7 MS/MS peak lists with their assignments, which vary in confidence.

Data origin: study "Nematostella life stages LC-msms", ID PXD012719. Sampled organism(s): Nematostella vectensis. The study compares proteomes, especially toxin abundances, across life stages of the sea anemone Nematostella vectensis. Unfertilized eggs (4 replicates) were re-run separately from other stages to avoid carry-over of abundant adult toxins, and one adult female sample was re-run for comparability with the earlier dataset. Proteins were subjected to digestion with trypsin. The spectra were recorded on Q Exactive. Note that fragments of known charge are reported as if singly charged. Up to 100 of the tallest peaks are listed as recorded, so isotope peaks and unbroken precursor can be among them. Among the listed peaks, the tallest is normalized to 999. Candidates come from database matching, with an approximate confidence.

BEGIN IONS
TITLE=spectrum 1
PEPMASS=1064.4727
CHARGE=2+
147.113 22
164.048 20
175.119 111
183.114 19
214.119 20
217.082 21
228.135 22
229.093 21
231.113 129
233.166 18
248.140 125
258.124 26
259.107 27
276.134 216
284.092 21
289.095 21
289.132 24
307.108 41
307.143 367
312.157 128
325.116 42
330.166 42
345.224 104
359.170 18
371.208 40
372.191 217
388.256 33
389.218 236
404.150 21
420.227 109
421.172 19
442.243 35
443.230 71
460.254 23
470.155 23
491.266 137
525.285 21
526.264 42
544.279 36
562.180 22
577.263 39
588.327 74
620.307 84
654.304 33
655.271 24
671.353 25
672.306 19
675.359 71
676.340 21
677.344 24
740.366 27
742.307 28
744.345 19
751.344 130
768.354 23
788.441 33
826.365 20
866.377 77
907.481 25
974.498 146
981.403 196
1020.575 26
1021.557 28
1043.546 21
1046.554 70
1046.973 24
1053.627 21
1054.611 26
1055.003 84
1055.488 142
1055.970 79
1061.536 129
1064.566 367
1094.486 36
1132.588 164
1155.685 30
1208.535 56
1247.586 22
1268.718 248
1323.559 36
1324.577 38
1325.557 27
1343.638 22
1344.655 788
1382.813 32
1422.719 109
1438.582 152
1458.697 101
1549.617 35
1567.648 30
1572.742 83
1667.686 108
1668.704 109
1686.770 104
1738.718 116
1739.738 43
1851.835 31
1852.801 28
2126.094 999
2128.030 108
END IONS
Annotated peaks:
307.143: y2
389.218: b3
372.191: b3-NH3
276.134: b2
981.403: y8
1438.582: y12
491.266: y4
751.344: y6
248.140: a2
1738.718: y15
1668.704: y14 M+1
420.227: y3
1667.686: y14
620.307: y5
866.377: y7
443.230: b4-NH3
1208.535: y10
371.208: b3-H2O
544.279: b5-NH3
1323.559: y11
1094.486: y9
1549.617: y13-NH3
442.243: b4-H2O
259.107: b2-NH3
258.124: b2-H2O
671.353: b6-H2O
289.132: y2-H2O
460.254: b4
147.113: y1
Top candidate: QFLATQDDNIDDMEAIC[+57.0215]K isolated at M+1 (0.99)
Calculated monoisotopic mass: 2125.9296 Da
Residues whose order the peaks leave open: Q1-F2, T5-Q6

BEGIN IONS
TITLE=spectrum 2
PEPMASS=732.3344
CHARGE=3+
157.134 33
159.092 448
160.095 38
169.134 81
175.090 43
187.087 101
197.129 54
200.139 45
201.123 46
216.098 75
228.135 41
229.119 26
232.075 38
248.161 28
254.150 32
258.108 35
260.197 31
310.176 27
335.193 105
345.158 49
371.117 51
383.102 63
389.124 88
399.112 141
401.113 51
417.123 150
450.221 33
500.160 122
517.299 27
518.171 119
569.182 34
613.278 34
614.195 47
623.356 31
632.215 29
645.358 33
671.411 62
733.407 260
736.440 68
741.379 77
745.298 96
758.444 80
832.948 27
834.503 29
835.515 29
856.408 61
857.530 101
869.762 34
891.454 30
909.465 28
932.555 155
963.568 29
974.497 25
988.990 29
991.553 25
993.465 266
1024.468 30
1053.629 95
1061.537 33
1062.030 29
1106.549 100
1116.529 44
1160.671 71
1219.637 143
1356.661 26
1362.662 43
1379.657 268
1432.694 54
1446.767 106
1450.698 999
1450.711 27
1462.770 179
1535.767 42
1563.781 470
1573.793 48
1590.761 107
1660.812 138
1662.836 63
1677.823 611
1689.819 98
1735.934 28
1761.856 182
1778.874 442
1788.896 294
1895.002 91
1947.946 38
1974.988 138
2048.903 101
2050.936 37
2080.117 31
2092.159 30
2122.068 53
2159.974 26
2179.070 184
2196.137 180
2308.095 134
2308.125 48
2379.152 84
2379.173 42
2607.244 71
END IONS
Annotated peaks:
1450.698: y12
1677.823: y14
1563.781: y13
159.092: y3-H2O++
1778.874: y15
1379.657: y11
993.465: y8
1761.856: y15-NH3
417.123: b3
1219.637: y10
399.112: b3-H2O
1660.812: y14-NH3
500.160: b4-H2O
518.171: b4
335.193: y3
2048.903: b17
1106.549: y9
745.298: b6
389.124: a3
741.379: y6
216.098: internal TN
856.408: y7
1432.694: y12-H2O
345.158: internal IAC[+57.0215]
200.139: internal NI-CO
228.135: internal NI
232.075: internal AC[+57.0215]
1947.946: y16-NH3
613.278: y5
450.221: y4
632.215: b5
248.161: y2
Top candidate: C[+39.9949]SWTNIAC[+57.0215]LLHDKYDSTK (0.70)

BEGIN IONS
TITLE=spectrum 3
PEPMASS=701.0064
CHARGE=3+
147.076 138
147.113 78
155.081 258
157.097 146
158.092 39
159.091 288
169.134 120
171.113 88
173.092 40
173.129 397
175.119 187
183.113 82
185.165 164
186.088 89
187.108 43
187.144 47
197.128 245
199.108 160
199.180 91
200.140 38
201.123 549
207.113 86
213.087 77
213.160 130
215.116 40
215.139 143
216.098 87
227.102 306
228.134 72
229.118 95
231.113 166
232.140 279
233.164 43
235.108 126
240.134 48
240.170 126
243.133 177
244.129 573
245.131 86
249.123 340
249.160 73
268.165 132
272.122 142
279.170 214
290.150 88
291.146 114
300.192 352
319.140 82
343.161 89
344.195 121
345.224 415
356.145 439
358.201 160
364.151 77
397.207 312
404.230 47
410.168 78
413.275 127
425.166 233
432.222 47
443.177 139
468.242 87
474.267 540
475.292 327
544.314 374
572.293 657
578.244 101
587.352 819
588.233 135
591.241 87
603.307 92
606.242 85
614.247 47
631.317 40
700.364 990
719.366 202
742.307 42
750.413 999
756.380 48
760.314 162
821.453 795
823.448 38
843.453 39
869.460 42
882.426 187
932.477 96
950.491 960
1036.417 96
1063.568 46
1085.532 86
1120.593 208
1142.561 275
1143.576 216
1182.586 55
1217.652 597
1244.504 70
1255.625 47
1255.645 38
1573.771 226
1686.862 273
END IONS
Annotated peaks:
750.413: y6
950.491: y8
587.352: y5
821.453: y7
1217.652: y11
474.267: y4
356.145: internal PEE
345.224: y3
249.123: a2
397.207: internal PGIE
232.140: y2
1120.593: y10
175.119: y1
443.177: internal PEES
268.165: internal PGI
932.477: y8-H2O
1036.417: b9
468.242: internal PGIEA
606.242: internal PEESY
364.151: internal EAY
614.247: b5-H2O
1063.568: y9
215.116: y2-NH3
158.092: y1-NH3
Top candidate: EFPEESYPGIEAYLELGR isolated at M+2 (0.99)
Calculated monoisotopic mass: 2097.9895 Da
Residues whose order the peaks leave open: E1-Y7

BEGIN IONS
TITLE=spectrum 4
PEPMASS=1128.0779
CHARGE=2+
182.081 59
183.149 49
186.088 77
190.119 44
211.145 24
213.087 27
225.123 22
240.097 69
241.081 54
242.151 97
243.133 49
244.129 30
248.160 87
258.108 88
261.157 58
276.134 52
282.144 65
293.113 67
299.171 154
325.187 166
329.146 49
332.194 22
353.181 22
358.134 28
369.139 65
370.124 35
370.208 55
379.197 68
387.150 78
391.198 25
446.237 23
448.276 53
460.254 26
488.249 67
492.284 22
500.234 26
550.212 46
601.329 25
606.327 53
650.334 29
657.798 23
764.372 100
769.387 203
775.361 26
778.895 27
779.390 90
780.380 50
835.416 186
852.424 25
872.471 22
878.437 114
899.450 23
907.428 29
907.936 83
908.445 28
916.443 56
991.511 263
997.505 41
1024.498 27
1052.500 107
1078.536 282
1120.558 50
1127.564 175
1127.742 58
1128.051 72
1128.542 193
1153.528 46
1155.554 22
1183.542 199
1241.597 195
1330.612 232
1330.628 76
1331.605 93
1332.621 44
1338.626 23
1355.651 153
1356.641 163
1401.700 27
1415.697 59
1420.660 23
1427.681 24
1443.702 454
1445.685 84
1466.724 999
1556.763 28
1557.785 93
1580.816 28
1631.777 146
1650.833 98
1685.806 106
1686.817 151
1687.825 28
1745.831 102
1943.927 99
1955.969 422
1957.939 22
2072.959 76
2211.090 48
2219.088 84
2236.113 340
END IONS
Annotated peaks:
1955.969: y18
1078.536: y11
991.511: y10
769.387: b7-NH3
1241.597: y12
835.416: y8
1127.564: precursor++
325.187: internal PLN
299.171: b3
1355.651: y13
1631.777: y15
1745.831: y16
764.372: y7
248.160: y2
186.088: b2
379.197: b4-NH3
488.249: internal PLNY
282.144: b3-NH3
448.276: y4
606.327: b6-NH3
244.129: internal SGV
650.334: y6
391.198: internal LNY
1338.626: y13-NH3
492.284: b5-NH3
Top candidate: QGLPLNYLNYSGVANSDTVTK isolated at M+1 (0.99)
Calculated monoisotopic mass: 2253.1277 Da
Residues whose order the peaks leave open: Q1-G2, P4-L5, Y7-L8, G12-V13, S16-D17, T18-V19, T20-K21

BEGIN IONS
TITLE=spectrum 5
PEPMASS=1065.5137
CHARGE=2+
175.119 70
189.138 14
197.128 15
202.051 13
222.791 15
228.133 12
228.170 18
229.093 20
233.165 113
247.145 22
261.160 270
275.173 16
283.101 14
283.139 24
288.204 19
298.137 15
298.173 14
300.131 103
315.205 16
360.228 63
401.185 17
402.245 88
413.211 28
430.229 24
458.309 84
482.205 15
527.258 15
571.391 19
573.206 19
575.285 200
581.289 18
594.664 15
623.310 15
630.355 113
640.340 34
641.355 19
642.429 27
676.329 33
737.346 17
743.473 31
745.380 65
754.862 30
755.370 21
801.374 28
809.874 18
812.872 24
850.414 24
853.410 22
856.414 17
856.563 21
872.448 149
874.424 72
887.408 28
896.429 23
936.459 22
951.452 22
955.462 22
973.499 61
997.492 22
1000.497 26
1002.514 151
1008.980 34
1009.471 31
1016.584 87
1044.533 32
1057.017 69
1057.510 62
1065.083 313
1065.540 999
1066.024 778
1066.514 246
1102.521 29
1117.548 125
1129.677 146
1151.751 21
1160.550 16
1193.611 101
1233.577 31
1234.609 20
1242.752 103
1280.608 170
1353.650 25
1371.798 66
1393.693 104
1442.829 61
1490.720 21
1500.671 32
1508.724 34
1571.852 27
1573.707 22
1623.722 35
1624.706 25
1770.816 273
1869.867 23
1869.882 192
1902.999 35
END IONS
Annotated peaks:
575.285: y5
872.448: y8
300.131: b3
1057.017: precursor-NH3++
1057.510: precursor-NH3++ M+1
973.499: y9
640.340: b6
676.329: y6
1233.577: y11
1102.521: y10
413.211: b4
850.414: y15-H2O++
951.452: y17++
229.093: b2
737.346: y13-NH3++
623.310: b6-NH3
527.258: b5
283.101: b3-NH3
Top candidate: [+43.0058]-QGALNLEQMETPVTPEAMK (0.90)
Calculated monoisotopic mass: 2129.0133 Da
Mass error: -0.2 ppm
Residues whose order the peaks leave open: Q1-G2, E7-Q8, P12-V13, P15-K19
Probable co-eluting peptide: IFVFDDLYDKEDLDNLR, 2+, precursor 1065.52. Ions: y1 175.119, b2 261.160, y2 288.204, b3 360.228, y3 402.245, y5 630.355, y6 745.380, y7 874.424, y8 1002.514, y9 1117.548, y10 1280.608, y11 1393.693, y12 1508.724, y14 1770.816, y15 1869.882

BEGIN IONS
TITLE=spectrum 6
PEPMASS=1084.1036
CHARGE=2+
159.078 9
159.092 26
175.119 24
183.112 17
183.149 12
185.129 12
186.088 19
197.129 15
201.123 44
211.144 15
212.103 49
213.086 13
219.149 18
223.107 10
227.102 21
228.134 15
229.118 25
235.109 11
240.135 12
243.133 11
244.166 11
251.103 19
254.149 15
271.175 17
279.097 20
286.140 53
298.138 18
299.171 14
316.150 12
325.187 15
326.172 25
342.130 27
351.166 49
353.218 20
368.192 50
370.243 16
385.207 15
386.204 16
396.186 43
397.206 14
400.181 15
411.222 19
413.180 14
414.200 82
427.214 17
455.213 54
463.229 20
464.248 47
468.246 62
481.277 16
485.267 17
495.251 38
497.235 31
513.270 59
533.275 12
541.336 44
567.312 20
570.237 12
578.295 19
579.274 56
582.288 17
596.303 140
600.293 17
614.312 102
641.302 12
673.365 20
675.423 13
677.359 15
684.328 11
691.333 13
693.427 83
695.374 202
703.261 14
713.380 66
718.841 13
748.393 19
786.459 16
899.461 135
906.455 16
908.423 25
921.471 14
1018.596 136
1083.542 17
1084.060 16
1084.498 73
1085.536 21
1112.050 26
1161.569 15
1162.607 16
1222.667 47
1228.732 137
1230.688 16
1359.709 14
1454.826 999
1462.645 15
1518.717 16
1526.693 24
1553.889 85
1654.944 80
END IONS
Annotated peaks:
1454.826: y13
695.374: b8-H2O
596.303: b7-H2O
1228.732: y11
1018.596: y9
614.312: b7
1553.889: y14
693.427: y6
414.200: b5
1654.944: y15
713.380: b8
513.270: b6
286.140: internal GLD
201.123: internal VT
396.186: b5-H2O
495.251: b6-H2O
229.118: internal LD
326.172: internal VPE
227.102: internal PE
463.229: internal PLDH
673.365: internal PIPLDH
186.088: b3
298.138: internal DVT-H2O
183.112: internal VT-H2O
271.175: a4
386.204: a5
197.129: internal VP
211.144: internal PI
385.207: internal GLDV
299.171: b4
921.471: b10-H2O
675.423: y6-H2O
316.150: internal DVT
183.149: internal PI-CO
Top candidate: GAGLDVTVPEPIPLDHPLLTL (0.90)
Calculated monoisotopic mass: 2166.1936 Da
Mass error: -0.4 ppm
Termini: one end was not made by the enzyme
Residues whose order the peaks leave open: G1-G3, P9-E10, P11-I12, P13-D15, H16-L21

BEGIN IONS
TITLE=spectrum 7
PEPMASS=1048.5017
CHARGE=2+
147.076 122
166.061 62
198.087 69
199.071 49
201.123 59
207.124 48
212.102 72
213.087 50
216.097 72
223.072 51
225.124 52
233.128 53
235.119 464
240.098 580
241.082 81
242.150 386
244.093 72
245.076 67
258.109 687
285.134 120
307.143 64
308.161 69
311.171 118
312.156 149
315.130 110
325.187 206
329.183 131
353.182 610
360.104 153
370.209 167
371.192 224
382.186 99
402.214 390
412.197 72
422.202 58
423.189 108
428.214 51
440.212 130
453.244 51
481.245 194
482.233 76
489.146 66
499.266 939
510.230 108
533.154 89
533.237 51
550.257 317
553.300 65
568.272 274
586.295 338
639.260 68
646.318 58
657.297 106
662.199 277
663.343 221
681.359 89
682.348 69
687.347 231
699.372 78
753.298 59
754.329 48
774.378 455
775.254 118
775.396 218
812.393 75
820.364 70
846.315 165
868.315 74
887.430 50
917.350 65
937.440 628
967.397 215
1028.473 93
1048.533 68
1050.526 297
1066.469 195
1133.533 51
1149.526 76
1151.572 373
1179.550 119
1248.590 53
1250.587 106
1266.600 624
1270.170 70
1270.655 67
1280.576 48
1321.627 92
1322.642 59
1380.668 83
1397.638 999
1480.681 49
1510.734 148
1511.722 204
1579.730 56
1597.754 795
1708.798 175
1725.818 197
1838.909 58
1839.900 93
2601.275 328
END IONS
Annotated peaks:
1397.638: y12
499.266: y4
1597.754: b14
258.109: b2
937.440: y8
1266.600: y11
353.182: b3-H2O
240.098: b2-H2O
235.119: internal PH
774.378: y7
402.214: y3
242.150: internal QL
1151.572: y10
586.295: y5
1050.526: y9
568.272: b5-H2O
687.347: y6
371.192: b3
1725.818: y15
481.245: b4-H2O
1708.798: y15-NH3
370.209: internal QLQ
329.183: internal LQS
285.134: internal HF
311.171: internal LQS-H2O
382.186: internal PHF
1028.473: b9-H2O
1839.900: y16 M+1
681.359: b6-H2O
241.082: b2-NH3
699.372: b6
812.393: b7-H2O
216.097: internal QS
682.348: b6-NH3
198.087: internal QS-H2O
201.123: internal SL
1838.909: y16
1579.730: b14-H2O
1248.590: y11-H2O
207.124: internal PH-CO
Top candidate: EQLQSLMDTLYSTSPHFV (0.99)
Calculated monoisotopic mass: 2094.9932 Da
Mass error: -2.1 ppm
Termini: one end was not made by the enzyme
Residues whose order the peaks leave open: E1-Q2, Q4-L6, H16-V18